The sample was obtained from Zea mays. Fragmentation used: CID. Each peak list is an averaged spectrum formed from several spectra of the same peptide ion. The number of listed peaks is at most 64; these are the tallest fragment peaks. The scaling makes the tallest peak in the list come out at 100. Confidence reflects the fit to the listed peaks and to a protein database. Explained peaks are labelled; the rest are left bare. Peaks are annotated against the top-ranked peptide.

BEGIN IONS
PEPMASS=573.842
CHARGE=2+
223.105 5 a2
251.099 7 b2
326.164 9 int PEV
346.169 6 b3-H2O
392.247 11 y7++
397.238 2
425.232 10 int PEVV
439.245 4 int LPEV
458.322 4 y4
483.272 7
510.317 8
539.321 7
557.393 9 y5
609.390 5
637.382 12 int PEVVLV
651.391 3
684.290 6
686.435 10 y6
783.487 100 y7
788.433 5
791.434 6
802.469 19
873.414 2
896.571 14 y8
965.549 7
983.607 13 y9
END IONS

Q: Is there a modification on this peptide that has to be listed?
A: No, there is none to report.

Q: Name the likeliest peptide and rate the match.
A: YSLPEVVLVK (99%)

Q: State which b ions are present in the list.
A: b2.

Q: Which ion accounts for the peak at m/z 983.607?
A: m/z 983.607 represents y9, namely the last 9 residues (SLPEVVLVK), charge 1+.

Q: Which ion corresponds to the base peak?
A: At m/z 783.487 the ion is y7, which denotes the last 7 residues (PEVVLVK), charge 1+.